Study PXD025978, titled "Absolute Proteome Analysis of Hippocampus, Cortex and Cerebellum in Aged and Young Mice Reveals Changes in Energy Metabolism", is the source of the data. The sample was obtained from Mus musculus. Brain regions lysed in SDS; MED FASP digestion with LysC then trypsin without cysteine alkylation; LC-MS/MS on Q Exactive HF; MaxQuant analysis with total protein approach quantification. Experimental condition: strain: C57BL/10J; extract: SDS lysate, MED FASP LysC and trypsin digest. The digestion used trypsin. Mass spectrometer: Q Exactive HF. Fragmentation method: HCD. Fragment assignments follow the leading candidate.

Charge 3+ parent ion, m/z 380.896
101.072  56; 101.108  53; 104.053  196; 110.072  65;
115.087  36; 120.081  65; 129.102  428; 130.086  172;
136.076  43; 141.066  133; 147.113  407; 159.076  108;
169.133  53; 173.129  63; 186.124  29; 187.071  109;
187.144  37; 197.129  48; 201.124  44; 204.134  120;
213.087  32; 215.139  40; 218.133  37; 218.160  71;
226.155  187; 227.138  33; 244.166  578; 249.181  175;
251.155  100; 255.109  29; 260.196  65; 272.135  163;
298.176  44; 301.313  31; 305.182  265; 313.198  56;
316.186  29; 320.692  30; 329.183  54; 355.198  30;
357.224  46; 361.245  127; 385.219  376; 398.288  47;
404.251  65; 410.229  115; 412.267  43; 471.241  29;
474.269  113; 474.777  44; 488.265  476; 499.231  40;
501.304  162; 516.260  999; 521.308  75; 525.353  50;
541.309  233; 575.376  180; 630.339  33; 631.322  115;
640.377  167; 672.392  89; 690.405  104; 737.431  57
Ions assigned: {"147.113": "y1 +K", "204.134": "y2 +G", "305.182": "y3 +T", "404.251": "y4 +V", "501.304": "y5 +P", "251.155": "y5^2", "521.308": "y10^2", "313.198": "b3 +VGR", "412.267": "b4 +V", "525.353": "b5 +I", "640.377": "b6 +D", "320.692": "b6^2", "737.431": "b7 +P", "130.086": "y1-NH3", "186.124": "y2-H2O", "129.102": "a2", "298.176": "internal PVT", "355.198": "internal PVTG", "101.108": "imm. K"}
Leading candidate: VGRVIDPVTGK
Confidence in the match: 0.99
Mods: none
Elemental formula: C50H89N15O15
Calculated monoisotopic mass: 1139.6663 Da
Share of listed intensity explained: 29%
Bond coverage: 9 of 10
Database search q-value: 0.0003
From protein: Small ribosomal subunit protein uS17m (Mrps17, Q9CQE3)
Protein positions: 88-98
Order not fixed by the main ion series: G2-R3